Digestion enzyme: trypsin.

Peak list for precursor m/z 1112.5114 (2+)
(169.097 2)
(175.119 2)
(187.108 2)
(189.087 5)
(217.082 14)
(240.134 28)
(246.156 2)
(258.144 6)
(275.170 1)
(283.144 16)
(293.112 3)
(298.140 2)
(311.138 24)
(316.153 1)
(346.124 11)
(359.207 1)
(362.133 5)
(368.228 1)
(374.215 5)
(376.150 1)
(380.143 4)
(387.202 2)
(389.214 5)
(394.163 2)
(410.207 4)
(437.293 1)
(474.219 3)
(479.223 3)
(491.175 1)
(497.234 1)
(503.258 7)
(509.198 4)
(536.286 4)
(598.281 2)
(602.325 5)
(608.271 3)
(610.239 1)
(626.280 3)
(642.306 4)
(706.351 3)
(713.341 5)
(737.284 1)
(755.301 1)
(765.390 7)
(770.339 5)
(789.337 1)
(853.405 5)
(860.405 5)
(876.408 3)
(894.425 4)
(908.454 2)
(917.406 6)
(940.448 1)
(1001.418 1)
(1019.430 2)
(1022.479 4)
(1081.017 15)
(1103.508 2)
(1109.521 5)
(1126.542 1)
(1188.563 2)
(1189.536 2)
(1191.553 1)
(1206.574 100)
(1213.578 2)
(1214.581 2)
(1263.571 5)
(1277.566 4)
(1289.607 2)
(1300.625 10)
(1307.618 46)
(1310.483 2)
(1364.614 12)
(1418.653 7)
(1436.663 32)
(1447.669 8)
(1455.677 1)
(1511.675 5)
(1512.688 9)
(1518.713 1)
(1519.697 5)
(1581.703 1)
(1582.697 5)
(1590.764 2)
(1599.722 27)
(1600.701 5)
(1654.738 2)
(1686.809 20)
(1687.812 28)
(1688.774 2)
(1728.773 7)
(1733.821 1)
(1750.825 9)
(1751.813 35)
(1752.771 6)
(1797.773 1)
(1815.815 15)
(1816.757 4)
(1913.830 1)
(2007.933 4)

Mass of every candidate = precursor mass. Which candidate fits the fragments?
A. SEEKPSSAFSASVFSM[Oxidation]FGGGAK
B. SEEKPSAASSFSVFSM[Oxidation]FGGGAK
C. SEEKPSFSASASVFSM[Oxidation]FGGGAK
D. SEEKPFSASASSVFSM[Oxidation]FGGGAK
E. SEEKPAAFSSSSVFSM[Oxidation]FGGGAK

Which one? E, SEEKPAAFSSSSVFSM[Oxidation]FGGGAK. How many b and y ions does each candidate match? 13 for A, 13 for B, 13 for C, 14 for D and 20 for E.

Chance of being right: 99%
Explained peaks:
b13 1307.62
b14-H2O 1436.66
int(PAA) 240.13
y18-CH4SO 13C 1687.81
y18-CH4SO 1686.81
b2 217.08
y14 1364.61
b3 346.12
y18 1750.83
y15-CH4SO 1447.67
y9 917.41
y3-NH3 258.14
b7 713.34
y8 770.34
a2 189.09
b8 860.41
y16 1582.70
y5 389.21
y15 1511.68
y20 2007.93
y13 1277.57
y6 536.29
b6 642.31
b4 474.22
y8-CH4SO 706.35
y11 1103.51
b16 1688.77
int(PAAF) 387.20
y13-CH4SO 13C 1214.58
y13-CH4SO 1213.58
b13-H2O 1289.61
y16-CH4SO 1518.71
y12-CH4SO 1126.54
int(KPAA) 368.23
y3 275.17